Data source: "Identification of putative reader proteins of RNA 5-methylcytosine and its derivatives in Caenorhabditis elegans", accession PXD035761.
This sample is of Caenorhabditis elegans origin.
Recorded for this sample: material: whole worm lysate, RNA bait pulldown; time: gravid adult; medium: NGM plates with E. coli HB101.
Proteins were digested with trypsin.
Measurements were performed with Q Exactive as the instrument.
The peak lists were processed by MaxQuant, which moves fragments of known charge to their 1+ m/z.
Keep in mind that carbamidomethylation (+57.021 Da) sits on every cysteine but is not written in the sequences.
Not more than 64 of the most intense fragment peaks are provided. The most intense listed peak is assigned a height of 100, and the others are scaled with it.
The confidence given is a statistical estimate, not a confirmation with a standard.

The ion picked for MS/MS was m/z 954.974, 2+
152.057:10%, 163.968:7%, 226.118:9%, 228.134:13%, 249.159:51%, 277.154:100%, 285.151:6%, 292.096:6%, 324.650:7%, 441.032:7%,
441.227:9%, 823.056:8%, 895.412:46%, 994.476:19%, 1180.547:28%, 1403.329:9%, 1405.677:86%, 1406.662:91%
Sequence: LYVQPQWVFDCLNAR 90%
Modified residues: only the fixed ones
Calculated monoisotopic mass: 1907.9352 Da
Bond coverage: 5 of 14
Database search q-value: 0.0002
Source protein: Pescadillo homolog (lpd-7, Q95Y89)
Precursor neutral mass: 1907.933 Da
Order not fixed by the main ion series: L1-Y2, V3-Q4, P5-Q6, F9-R15
Peaks accounted for: 895.412 [y7], 994.476 [y8], 1180.547 [y9], 1405.677 [y11], 277.154 [b2], 249.159 [a2], 226.118 [QP internal], 228.134 [VQ internal]